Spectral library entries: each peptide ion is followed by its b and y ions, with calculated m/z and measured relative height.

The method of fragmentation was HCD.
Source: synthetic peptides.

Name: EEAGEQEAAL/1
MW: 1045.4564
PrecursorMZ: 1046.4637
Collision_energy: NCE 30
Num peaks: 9
259.0925 68 b2
330.1296 71 b3
387.1510 88 b4
516.1936 83 b5
531.2773 61 y5
644.2522 61 b6
773.2948 100 b7
844.3319 93 b8
915.3690 71 b9

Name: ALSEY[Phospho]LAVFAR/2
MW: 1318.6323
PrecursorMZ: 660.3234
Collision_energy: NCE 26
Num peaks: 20
175.1190 6 y1
185.1284 22 b2
246.1561 10 y2
272.1605 9 b3
393.2245 42 y3
401.2031 2 b4
492.2929 23 y4
524.7468 9 y8^2+
563.3300 24 y5
568.2628 100 y9^2+
624.8049 8 y10^2+
644.2327 12 b5
676.4141 21 y6
757.3168 3 b6
828.3539 6 b7
919.4437 32 y7
927.4223 5 b8
1048.4863 14 y8
1074.4907 1 b9
1135.5183 50 y9

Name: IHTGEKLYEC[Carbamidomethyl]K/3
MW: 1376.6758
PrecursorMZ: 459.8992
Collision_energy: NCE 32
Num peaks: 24
147.1128 17 y1
251.1503 83 b2
300.1283 4 y4^2+
307.1435 89 y2
333.6821 12 b6^2+
352.1979 11 b3
356.6703 7 y5^2+
390.2242 3 b7^2+
409.2194 3 b4
420.7178 8 y6^2+
436.1860 26 y3
485.2391 3 y7^2+
513.7499 16 y8^2+
538.2620 13 b5
564.2737 68 y9^2+
599.2494 100 y4
616.2924 2 b10^2+
632.8032 24 y10^2+
666.3569 10 b6
712.3334 44 y5
840.4284 10 y6
969.4710 4 y7
1026.4924 8 y8
1127.5402 4 y9

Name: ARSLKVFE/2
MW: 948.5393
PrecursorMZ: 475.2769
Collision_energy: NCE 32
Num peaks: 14
148.0604 25 y1
228.1455 5 b2
278.6819 3 b5^2+
295.1288 90 y2
315.1775 4 b3
328.2161 29 b6^2+
394.1973 1 y3
401.7503 29 b7^2+
428.2616 21 b4
522.2922 2 y4
556.3566 100 b5
655.4250 69 b6
722.4083 2 y6
802.4934 6 b7

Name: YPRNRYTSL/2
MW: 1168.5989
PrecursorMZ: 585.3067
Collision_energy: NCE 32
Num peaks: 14
132.1019 37 y1
219.1339 93 y2
261.1234 11 b2
320.1816 16 y3
344.1879 84 b5^2+
377.1981 14 y6^2+
425.7196 30 b6^2+
455.2487 46 y7^2+
476.2434 37 b7^2+
503.7751 74 y8^2+
519.7594 100 b8^2+
531.2674 14 b4
639.3461 18 y5
753.3890 88 y6

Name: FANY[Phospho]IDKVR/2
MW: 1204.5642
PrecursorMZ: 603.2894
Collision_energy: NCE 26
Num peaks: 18
175.1190 20 y1
219.1128 26 b2
274.1874 10 y2
333.1557 10 b3
402.2823 27 y3
437.2151 5 y6^2+
494.2366 100 y7^2+
517.3093 23 y4
529.7551 83 y8^2+
576.1854 20 b4
630.3933 27 y5
689.2695 7 b5
804.2964 15 b6
873.4230 18 y6
932.3914 4 b7
987.4659 46 y7
1031.4597 7 b8
1058.5031 9 y8

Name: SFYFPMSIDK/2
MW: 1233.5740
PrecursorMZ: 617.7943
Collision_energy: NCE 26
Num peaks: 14
147.1128 1 y1
235.1077 49 b2
262.1397 3 y2
345.6782 8 y6^2+
375.2238 2 y3
398.1711 39 b3
419.2124 3 y7^2+
462.2558 5 y4
500.7440 2 y8^2+
545.2394 3 b4
593.2963 3 y5
690.3491 100 y6
837.4175 49 y7
1000.4808 66 y8

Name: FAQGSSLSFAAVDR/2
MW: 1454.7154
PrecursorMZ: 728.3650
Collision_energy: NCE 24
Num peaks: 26
175.1190 8 y1
219.1128 25 b2
290.1459 15 y2
347.1714 31 b3
389.2143 15 y3
404.1928 12 b4
460.2514 23 y4
491.2249 10 b5
531.2885 26 y5
578.2569 4 b6
619.3122 80 y12^2+
654.8307 17 y13^2+
678.3569 34 y6
691.3409 7 b7
765.3890 80 y7
778.3730 4 b8
878.4730 30 y8
925.4414 2 b9
965.5051 53 y9
996.4785 3 b10
1052.5371 30 y10
1067.5156 3 b11
1109.5586 100 y11
1166.5841 2 b12
1237.6172 15 y12
1308.6543 2 y13

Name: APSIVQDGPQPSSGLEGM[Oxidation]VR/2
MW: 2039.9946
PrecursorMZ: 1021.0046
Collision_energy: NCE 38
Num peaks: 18
169.0972 33 b2
175.1190 28 y1
256.1292 100 b3
274.1874 11 y2
369.2133 61 b4
468.2816 30 b5
478.2442 24 y4
596.3402 6 b6
607.2868 6 y5
711.3672 19 b7
777.3923 17 y7
864.4244 6 y8
951.4564 6 y9
1048.5092 81 y10
1273.6205 17 y12
1330.6420 37 y13
1445.6689 6 y14
1573.7275 6 y15

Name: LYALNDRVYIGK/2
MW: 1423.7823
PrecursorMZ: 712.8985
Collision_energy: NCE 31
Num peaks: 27
147.1128 25 y1
204.1343 100 y2
277.1547 80 b2
317.2183 32 y3
348.1918 53 b3
461.2758 2 b4
473.2613 5 b8^2+
480.2816 13 y4
482.7642 2 y8^2+
539.3062 16 y9^2+
554.7929 3 b9^2+
574.8248 46 y10^2+
575.3188 24 b5
579.3501 3 y5
656.3564 44 y11^2+
690.3457 2 b6
735.4512 19 y6
846.4468 9 b7
850.4781 11 y7
945.5153 22 b8
964.5211 43 y8
1077.6051 34 y9
1108.5786 41 b9
1148.6422 78 y10
1221.6626 33 b10
1278.6841 15 b11
1311.7056 10 y11

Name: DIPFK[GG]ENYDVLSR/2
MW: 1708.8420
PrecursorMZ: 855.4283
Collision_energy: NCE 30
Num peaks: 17
175.1190 2 y1
229.1183 2 b2
262.1510 4 y2
326.1711 1 b3
375.2350 4 y3
474.3035 6 y4
589.3304 4 y5
619.3122 7 y9^2+
692.8464 7 y10^2+
741.3728 100 y11^2+
752.3937 4 y6
797.9149 2 y12^2+
866.4366 10 y7
995.4792 17 y8
1237.6172 8 y9
1384.6855 4 y10
1481.7383 5 y11